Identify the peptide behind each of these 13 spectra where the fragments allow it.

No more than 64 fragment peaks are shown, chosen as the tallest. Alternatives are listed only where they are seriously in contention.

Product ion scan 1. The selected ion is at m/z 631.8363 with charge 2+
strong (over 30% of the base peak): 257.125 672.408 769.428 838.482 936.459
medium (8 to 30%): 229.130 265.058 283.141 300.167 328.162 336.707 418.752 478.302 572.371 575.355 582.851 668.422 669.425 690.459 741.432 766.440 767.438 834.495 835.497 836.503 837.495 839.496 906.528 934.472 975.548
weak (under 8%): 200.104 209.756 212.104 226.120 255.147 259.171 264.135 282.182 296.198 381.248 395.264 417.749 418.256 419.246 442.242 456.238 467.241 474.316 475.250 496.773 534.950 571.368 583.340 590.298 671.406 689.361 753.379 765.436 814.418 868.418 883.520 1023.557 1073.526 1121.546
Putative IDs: {"GK(+4)S(ph)SEPVVIMK(+4)": "more likely than not, 65%", "GK(+4)SS(ph)EPVVIMK(+4)": "less likely, 5%"}
The peaks do not settle the modification site.
Observed mass: 1261.658 Da
Marked peaks, taking the likeliest candidate: 259.171 [b3-H3PO4+], 282.182 [y2+], 395.264 [y3+], 475.250 [b5-H3PO4+], 582.851 [p-H3PO4++], 690.459 [y6+], 868.418 [b8+], 883.520 [b9-H3PO4+], 906.528 [y8+], 975.548 [y9-H3PO4+], 1073.526 [y9+]

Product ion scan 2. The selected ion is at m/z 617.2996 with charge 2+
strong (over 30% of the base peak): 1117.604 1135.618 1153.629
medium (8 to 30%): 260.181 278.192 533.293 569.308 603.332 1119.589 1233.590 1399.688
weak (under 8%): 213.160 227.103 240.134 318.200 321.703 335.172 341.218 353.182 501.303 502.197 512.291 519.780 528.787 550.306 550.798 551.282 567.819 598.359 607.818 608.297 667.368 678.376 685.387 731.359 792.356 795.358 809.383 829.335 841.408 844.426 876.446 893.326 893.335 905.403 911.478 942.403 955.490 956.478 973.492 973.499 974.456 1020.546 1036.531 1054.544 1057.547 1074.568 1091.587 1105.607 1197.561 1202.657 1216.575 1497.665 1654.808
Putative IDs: {"R(+6)PGFS(ph)PTSHR(+6)": "almost certain, 99%"}
Formula: C37[13C]12H77N18O17P
Monoisotopic mass: 1232.5854 Da
Matched intensity: 21%
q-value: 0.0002
Taxon: Homo sapiens
Observed mass: 1232.585 Da
Marked peaks: 260.181 [b2+], 318.200 [y2+], 533.293 [b5-H3PO4+], 603.332 [y5+], 608.297 [p-H2O++], 876.446 [y8-H3PO4+], 955.490 [b9-H3PO4+], 973.492 [y9-H3PO4+], 1233.590 [p+]

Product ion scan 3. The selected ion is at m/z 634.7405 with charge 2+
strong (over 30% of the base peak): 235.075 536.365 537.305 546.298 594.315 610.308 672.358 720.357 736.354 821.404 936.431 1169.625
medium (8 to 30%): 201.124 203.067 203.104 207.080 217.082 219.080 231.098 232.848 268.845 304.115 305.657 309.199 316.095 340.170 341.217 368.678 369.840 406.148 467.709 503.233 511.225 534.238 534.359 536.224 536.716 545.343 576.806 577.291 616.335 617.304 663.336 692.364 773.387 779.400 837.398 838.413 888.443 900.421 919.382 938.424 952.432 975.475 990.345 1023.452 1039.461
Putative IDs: {"M(ox)SDTGS(ph)PGMQR(+6)": "almost certain, 99%"}
Formula: C38[13C]6H76N15O22PS2
Monoisotopic mass: 1267.4670 Da
Matched intensity: 29%
Taxon: Homo sapiens
Observed mass: 1267.466 Da
Marked peaks: 207.080 [a2+], 235.075 [b2+], 304.115 [internal SDT], 309.199 [y2+], 577.291 [y5-NH3+], 594.315 [y5+], 663.336 [y6-H3PO4+], 720.357 [y7-H3PO4+], 821.404 [y8-H3PO4+], 919.382 [y8+], 936.431 [y9-H3PO4+], 1023.452 [y10-H3PO4+]

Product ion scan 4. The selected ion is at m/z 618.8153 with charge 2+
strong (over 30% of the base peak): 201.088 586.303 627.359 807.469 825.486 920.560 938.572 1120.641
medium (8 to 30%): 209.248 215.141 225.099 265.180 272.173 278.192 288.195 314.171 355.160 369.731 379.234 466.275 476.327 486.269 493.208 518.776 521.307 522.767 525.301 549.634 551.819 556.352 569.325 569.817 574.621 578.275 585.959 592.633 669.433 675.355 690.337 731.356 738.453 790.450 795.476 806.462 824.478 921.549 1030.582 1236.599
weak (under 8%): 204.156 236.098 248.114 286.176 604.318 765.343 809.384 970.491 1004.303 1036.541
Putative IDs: {"AEISS(ph)IR(+6)ENK(+4)": "almost certain, 98%"}
Formula: C41[13C]6H80[2H]4N15O21P
Monoisotopic mass: 1235.6156 Da
Matched intensity: 33%
Taxon: Homo sapiens
Observed mass: 1235.616 Da
Marked peaks: 201.088 [b2+], 265.180 [y2+], 286.176 [a3+], 314.171 [b3+], 369.731 [y6-H3PO4++], 518.776 [y8++], 556.352 [y4+], 569.817 [p-H3PO4++], 669.433 [y5+], 738.453 [y6-H3PO4+], 825.486 [y7-H3PO4+], 938.572 [y8-H3PO4+], 1036.541 [y8+]

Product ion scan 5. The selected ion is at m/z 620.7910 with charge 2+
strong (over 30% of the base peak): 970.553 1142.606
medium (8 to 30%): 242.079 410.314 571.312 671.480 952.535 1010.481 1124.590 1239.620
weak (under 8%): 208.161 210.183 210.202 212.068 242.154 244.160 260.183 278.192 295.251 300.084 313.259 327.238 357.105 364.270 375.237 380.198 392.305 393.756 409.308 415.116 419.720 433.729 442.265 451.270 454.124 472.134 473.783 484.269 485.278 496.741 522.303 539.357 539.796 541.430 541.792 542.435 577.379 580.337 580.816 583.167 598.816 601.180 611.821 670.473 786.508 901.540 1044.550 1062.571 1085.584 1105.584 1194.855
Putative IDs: {"GDS(ph)DDEK(+4)PR(+6)K(+4)": "almost certain, 99%"}
Formula: C39[13C]6H68[2H]8N15O23P
Monoisotopic mass: 1239.5680 Da
Matched intensity: 31%
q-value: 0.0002
Taxon: Homo sapiens
Observed mass: 1239.567 Da
Marked peaks: 242.079 [b3-H3PO4+], 295.251 [y2-H2O+], 313.259 [y2+], 327.238 [y5-H2O++], 357.105 [b4-H3PO4+], 392.305 [y3-H2O+], 393.756 [y6++], 410.314 [y3+], 442.265 [y7-H2O++], 451.270 [y7++], 472.134 [b5-H3PO4+], 496.741 [b9-H3PO4++], 542.435 [y4+], 601.180 [b6-H3PO4+], 671.480 [y5+], 786.508 [y6+], 901.540 [y7+], 970.553 [y8-H3PO4+], 1085.584 [y9-H3PO4+]

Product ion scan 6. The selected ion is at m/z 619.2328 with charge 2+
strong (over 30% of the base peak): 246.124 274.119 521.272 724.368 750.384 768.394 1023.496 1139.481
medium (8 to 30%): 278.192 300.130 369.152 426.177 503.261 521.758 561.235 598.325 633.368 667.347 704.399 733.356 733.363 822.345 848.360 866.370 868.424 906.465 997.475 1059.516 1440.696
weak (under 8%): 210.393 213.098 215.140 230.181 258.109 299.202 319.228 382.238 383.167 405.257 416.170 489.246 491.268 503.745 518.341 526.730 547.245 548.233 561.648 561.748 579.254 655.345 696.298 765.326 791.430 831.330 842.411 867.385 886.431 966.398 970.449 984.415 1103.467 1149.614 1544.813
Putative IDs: {"SWTS(ph)PK(+4)S(ph)SGH": "highly likely, 90%", "SWTS(ph)PK(+4)SS(ph)GH": "less likely, 10%"}
The peaks do not settle the modification site.
Formula: C46H66[2H]4N14O22P2
Monoisotopic mass: 1236.4515 Da
Matched intensity: 24%
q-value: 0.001
Taxon: Homo sapiens
Observed mass: 1236.451 Da
Marked peaks, taking the likeliest candidate: 213.098 [y2+], 246.124 [a2+], 274.119 [b2+], 300.130 [y3+], 369.152 [y4-H3PO4+], 383.167 [y7-H3PO4++], 526.730 [y9-H3PO4++], 598.325 [y6-H3PO4+], 696.298 [y6+], 765.326 [y7-H3PO4+], 866.370 [y8-H3PO4+], 984.415 [b9-H3PO4+]

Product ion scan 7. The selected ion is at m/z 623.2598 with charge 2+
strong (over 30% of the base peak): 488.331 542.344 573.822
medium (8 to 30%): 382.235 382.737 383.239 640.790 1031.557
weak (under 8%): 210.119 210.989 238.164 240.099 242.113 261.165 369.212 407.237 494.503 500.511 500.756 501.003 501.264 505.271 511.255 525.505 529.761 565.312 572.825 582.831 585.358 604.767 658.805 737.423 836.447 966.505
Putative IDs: none found
Observed mass: 1244.505 Da

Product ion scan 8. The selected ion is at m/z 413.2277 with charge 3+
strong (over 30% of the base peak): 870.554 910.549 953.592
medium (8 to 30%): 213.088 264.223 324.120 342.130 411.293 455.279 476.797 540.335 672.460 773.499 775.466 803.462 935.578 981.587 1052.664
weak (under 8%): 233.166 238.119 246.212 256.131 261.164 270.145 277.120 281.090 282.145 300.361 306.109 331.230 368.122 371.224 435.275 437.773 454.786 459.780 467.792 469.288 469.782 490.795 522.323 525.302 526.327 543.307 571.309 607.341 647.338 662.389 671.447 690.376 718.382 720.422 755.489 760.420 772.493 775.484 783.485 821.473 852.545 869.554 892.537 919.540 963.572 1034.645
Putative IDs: {"SVT(ph)PTK(+4)EFLK(+4)": "more likely than not, 65%", "S(ph)VTPTK(+4)EFLK(+4)": "less likely, 35%"}
The peaks do not settle the modification site.
Taxon: Homo sapiens
Observed mass: 1236.661 Da
Marked peaks, taking the likeliest candidate: 246.212 [y2-H2O+], 264.223 [y2+], 270.145 [b3-H3PO4+], 277.120 [internal EF], 281.090 [internal VT(ph)], 331.230 [internal PTK(+4)], 368.122 [b3+], 411.293 [y3+], 522.323 [y4-H2O+], 540.335 [y4+], 607.341 [internal PTK(+4)EF], 672.460 [y5+], 720.422 [internal PTK(+4)EFL], 755.489 [y6-H2O+], 773.499 [y6+], 852.545 [y7-H2O+], 870.554 [y7+], 953.592 [y8-H3PO4+], 1052.664 [y9-H3PO4+]

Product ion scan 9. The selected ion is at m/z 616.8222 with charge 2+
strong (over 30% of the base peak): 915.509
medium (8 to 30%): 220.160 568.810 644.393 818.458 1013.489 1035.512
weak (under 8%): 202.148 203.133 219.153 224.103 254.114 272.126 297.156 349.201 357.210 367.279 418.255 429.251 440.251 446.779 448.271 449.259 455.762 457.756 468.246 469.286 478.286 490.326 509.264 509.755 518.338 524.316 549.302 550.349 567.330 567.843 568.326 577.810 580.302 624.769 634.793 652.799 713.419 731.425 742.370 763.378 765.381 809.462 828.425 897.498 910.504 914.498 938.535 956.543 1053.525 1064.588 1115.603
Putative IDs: {"SK(+4)PSSPVVS(ph)EK(+4)": "almost certain, 98%"}
Formula: C49H78[2H]8N13O21P
Monoisotopic mass: 1231.6301 Da
Matched intensity: 59%
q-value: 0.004
Taxon: Homo sapiens
Observed mass: 1231.630 Da
Marked peaks: 202.148 [b2-H2O+], 203.133 [b2-NH3+], 220.160 [b2+], 254.114 [internal PSS-H2O], 272.126 [internal PSS], 349.201 [y3-H3PO4+], 448.271 [y4-H3PO4+], 468.246 [internal PSSPV], 524.316 [y10-H3PO4++], 567.843 [p-H3PO4++], 644.393 [y6-H3PO4+], 731.425 [y7-H3PO4+], 742.370 [y6+], 818.458 [y8-H3PO4+], 915.509 [y9-H3PO4+], 1013.489 [y9+]

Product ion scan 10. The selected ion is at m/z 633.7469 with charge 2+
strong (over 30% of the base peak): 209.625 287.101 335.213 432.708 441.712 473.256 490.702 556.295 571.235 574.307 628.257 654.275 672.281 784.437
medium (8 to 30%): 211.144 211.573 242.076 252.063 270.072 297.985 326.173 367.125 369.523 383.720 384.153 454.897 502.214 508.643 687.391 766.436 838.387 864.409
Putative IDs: {"GNDPLTS(ph)S(ph)PGR(+6)": "highly likely, 95%"}
Formula: C38[13C]6H75N15O24P2
Monoisotopic mass: 1265.4786 Da
Matched intensity: 37%
Taxon: Homo sapiens
Observed mass: 1265.479 Da
Marked peaks: 270.072 [b3-NH3+], 287.101 [b3+], 326.173 [internal DPL], 335.213 [y3+], 367.125 [b4-NH3+], 384.153 [b4+], 441.712 [y8-H3PO4++], 490.702 [y8++], 502.214 [y4+], 571.235 [y5-H3PO4+], 672.281 [y6-H3PO4+]

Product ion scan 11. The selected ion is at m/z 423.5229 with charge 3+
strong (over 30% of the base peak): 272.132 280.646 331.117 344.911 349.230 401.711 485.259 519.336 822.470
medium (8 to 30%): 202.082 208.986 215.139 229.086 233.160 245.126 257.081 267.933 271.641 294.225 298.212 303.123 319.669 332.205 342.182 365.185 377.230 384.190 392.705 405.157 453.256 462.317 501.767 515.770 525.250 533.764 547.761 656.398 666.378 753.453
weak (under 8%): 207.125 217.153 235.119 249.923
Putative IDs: {"SNM(ox)S(ph)PHGLPAR(+6)": "almost certain, 98%"}
Formula: C42[13C]6H80N17O19PS
Monoisotopic mass: 1267.5476 Da
Matched intensity: 29%
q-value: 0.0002
Taxon: Homo sapiens
Observed mass: 1267.547 Da
Marked peaks: 202.082 [b2+], 332.205 [y3-NH3+], 349.230 [y3+], 377.230 [y7++], 462.317 [y4+], 485.259 [y9-H3PO4++], 519.336 [y5+], 525.250 [y9-H2O++], 656.398 [y6+], 753.453 [y7+], 822.470 [y8-H3PO4+]

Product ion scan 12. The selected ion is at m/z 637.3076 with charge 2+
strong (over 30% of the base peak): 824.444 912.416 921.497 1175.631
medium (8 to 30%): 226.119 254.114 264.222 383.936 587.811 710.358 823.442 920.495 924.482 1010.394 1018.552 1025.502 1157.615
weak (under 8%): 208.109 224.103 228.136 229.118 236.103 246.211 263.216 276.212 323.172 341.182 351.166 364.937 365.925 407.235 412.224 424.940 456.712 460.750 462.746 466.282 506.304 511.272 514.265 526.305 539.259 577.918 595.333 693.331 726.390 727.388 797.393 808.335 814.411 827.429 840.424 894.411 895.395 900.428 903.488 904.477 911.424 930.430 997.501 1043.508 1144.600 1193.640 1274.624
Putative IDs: {"R(+6)LSYS(ph)DSDLK(+4)": "highly likely, 90%", "R(+6)LS(ph)YSDSDLK(+4)": "less likely, 5%"}
The peaks do not settle the modification site.
Formula: C44[13C]6H79[2H]4N14O22P
Monoisotopic mass: 1272.5996 Da
Matched intensity: 26%
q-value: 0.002
Taxon: Homo sapiens
Observed mass: 1272.601 Da
Marked peaks, taking the likeliest candidate: 246.211 [y2-H2O+], 264.222 [y2+], 276.212 [b2+], 456.712 [b8-H3PO4++], 466.282 [y4+], 526.305 [b4+], 595.333 [b5-H3PO4+], 710.358 [b6-H3PO4+], 797.393 [b7-H3PO4+], 808.335 [b6+], 900.428 [y8-H3PO4+], 912.416 [b8-H3PO4+], 1010.394 [b8+], 1025.502 [b9-H3PO4+]

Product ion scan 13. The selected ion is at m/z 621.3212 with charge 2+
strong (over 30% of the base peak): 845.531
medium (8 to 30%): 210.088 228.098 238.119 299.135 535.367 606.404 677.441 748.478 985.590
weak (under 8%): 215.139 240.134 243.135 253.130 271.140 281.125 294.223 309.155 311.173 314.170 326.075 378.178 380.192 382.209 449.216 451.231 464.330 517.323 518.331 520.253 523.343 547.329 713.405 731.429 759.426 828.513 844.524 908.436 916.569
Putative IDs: {"ASS(ph)APAAAAGLLR(+6)": "highly likely, 85%", "AS(ph)SAPAAAAGLLR(+6)": "less likely, 10%"}
The peaks do not settle the modification site.
Formula: C43[13C]6H87N16O19P
Monoisotopic mass: 1240.6272 Da
Matched intensity: 75%
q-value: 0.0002
Taxon: Homo sapiens
Observed mass: 1240.628 Da
Marked peaks, taking the likeliest candidate: 228.098 [b3-H3PO4+], 240.134 [internal APA], 271.140 [internal AAAG], 294.223 [y2+], 299.135 [b4-H3PO4+], 311.173 [internal APAA], 326.075 [b3+], 382.209 [internal PAAAA], 464.330 [y4+], 535.367 [y5+], 606.404 [y6+], 677.441 [y7+], 748.478 [y8+], 845.531 [y9+], 916.569 [y10+], 985.590 [y11-H3PO4+]

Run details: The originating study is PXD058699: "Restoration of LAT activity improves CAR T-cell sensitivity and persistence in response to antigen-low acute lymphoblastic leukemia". Taxon: Homo sapiens. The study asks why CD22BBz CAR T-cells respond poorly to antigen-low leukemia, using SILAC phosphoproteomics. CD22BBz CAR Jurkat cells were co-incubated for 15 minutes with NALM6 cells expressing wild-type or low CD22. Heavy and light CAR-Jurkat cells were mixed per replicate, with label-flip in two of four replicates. The digesting enzyme was trypsin. Spectrometer: Q Exactive HF-X. These are deconvoluted peaks, so an ion of higher charge, the precursor included, can appear at its 1+ m/z.